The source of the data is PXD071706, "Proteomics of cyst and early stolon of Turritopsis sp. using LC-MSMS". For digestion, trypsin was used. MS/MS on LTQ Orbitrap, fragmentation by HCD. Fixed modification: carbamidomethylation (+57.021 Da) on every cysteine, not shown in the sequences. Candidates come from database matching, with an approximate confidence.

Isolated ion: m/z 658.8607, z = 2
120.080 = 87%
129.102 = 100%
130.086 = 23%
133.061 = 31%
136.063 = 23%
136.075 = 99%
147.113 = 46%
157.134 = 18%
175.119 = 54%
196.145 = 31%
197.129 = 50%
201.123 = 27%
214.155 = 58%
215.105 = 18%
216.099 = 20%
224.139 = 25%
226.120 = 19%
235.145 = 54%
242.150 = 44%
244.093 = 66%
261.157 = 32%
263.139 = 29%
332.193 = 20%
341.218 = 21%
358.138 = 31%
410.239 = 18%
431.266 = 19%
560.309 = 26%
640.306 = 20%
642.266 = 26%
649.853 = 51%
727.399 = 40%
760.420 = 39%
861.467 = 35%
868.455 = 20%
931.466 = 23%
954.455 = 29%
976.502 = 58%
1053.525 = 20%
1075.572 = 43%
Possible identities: {"QLVDTTVEVANK": "99%"}
Calculated mass: 1315.6983 Da
Mass error: +6.5 ppm
Backbone bonds with an ion: 9 of 11
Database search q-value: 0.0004
Measured neutral mass: 1315.707 Da
Explained peaks:
- 129.102: y1-H2O
- 130.086: y1-NH3
- 147.113: y1
- 214.155: a2
- 224.139: b2-H2O
- 242.150: b2
- 261.157: y2
- 332.193: y3
- 341.218: b3
- 431.266: y4
- 560.309: y5
- 649.853: parent-H2O++
- 760.420: y7
- 861.467: y8
- 976.502: y9
- 1075.572: y10